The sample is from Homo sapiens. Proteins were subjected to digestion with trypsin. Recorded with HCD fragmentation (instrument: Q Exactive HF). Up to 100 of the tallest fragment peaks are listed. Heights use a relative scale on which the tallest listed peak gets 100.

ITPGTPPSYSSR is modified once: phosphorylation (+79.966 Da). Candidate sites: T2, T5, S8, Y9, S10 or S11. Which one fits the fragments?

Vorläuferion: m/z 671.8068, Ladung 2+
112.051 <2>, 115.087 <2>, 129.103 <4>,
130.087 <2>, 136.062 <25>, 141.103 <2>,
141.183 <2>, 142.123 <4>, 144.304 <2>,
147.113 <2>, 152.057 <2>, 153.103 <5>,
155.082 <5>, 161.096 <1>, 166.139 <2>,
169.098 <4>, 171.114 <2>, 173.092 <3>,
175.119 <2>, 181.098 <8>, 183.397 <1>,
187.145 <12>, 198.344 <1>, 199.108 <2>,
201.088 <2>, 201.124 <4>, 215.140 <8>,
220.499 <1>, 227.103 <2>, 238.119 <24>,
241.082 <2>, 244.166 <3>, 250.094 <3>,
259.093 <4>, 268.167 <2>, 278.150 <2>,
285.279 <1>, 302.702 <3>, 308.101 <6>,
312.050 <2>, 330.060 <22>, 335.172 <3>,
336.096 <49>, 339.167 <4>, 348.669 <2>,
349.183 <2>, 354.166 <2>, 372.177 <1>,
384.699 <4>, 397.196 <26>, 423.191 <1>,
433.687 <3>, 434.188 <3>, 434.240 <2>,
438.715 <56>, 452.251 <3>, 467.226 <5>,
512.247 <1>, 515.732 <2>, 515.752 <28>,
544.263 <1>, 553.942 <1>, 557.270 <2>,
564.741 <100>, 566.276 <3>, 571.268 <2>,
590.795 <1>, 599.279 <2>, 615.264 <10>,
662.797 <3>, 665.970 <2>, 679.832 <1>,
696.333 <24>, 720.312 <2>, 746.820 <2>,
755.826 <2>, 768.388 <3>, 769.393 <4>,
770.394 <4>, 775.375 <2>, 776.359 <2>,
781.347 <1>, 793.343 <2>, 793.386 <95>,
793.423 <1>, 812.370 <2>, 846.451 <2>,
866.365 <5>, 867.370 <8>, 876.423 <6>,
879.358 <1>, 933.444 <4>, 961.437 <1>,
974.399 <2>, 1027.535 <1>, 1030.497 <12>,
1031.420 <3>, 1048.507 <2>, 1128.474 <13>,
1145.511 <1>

The modification lies on T5, hence ITPGT(+79.97)PPSYSSR. Checked against b2 at 215.140, y10^2 at 564.741 and y10 at 1128.474: T5 fits, no fit for T2. Take y7^2 at 397.196, y6 at 696.333 and y7 at 793.386: this evidence fits T5 and not S8. The fragment evidence, y7^2 at 397.196, y6 at 696.333 and y7 at 793.386, agrees with T5 but not with Y9.

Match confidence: 0.99
Fragment matches:
564.741 y10^2
793.386 y7
438.715 y8-98^2
336.096 internal PGT(+79.97)
515.752 y10-98^2
397.196 y7^2
696.333 y6
1128.474 y10
187.145 a2
1030.497 y10-98
615.264 y11^2
215.140 b2
181.098 internal TP-18
876.423 y8-98
155.082 internal PG
467.226 y9-98^2
933.444 y9-98
662.797 precursor-18^2
1031.420 y9
452.251 b5-98
566.276 y11-98^2
974.399 y8
175.119 y1
199.108 internal TP
348.669 y6^2
349.183 y3
171.114 internal TP-28
599.279 y5
775.375 y7-18
776.359 y7-17
512.247 y4